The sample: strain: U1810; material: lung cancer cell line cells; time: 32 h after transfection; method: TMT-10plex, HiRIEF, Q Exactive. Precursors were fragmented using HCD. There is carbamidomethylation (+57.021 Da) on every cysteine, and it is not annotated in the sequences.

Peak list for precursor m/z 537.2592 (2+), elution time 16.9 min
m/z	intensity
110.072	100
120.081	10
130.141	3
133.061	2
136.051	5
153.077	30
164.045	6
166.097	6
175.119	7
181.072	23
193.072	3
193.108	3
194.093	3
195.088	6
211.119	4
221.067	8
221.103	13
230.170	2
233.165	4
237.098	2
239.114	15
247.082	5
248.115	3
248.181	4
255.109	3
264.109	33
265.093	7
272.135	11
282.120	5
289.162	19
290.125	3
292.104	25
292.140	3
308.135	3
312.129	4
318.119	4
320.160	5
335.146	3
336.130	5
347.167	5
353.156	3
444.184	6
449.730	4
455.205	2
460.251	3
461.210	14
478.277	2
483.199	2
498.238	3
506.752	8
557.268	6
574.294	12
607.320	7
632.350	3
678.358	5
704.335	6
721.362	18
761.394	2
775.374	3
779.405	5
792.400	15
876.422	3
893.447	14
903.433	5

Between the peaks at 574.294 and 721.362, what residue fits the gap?
The match is phenylalanine (F): gap 147.068, residue mass 147.068.

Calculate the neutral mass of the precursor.
1072.504 Da, obtained as 2 × (m/z − 1.00728).

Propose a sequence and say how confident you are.
[Carbamyl]-HTAFIGDRN (99%)

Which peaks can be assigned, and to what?
133.061  y1
289.162  y2
461.210  y4
574.294  y5
721.362  y6
792.400  y7
893.447  y8
181.072  b1
282.120  b2
353.156  b3
272.135  y2-17
444.184  y4-17
557.268  y5-17
704.335  y6-17
775.374  y7-17
876.422  y8-17
264.109  b2-18
335.146  b3-18
153.077  a1
320.160  TAF internal
110.072  immonium H
120.081  immonium F

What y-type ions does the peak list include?
y1, y2, y4, y5, y6, y7 and y8.